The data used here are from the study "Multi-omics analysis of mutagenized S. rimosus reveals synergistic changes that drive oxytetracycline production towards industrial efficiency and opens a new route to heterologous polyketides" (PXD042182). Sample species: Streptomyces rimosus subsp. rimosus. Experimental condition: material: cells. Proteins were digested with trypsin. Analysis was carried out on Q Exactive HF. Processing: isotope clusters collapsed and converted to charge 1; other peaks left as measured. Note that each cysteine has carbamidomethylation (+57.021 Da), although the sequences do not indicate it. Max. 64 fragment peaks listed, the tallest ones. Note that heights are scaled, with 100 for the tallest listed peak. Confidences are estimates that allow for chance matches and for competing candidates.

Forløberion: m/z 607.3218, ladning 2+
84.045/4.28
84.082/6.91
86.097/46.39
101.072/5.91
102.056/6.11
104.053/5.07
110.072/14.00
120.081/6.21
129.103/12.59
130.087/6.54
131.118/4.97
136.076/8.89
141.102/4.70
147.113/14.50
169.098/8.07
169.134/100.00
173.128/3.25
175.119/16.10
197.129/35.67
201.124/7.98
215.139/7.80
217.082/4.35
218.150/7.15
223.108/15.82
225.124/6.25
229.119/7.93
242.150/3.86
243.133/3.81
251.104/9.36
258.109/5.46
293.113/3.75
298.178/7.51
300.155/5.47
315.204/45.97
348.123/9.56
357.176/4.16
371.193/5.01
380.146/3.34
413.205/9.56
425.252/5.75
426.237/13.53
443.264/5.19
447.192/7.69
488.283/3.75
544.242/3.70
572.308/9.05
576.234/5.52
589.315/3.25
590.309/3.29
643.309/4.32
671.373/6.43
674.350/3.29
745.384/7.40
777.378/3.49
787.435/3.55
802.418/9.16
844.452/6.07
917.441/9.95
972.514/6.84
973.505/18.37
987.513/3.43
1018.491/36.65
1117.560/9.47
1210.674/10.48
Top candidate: LADWREQPAK
Posterior probability: 50%
Not ruled out: LADWREQAPK (confidence 20%)
These differ by one swap of neighbours.
Neutral mass: 1212.629 Da
Annotated peaks under the best match: 84.05 -> E-H2O immonium | 84.08 -> K-NH3 immonium | 86.10 -> L/I immonium | 101.07 -> Q immonium | 102.06 -> E immonium | 129.10 -> y1-H2O | 130.09 -> y1-NH3 | 147.11 -> y1 | 201.12 -> y2-NH3 | 218.15 -> y2 | 298.18 -> y3-NH3 | 300.16 -> b3 | 315.20 -> y3 | 425.25 -> y4-H2O | 426.24 -> y4-NH3 | 443.26 -> y4 | 572.31 -> y5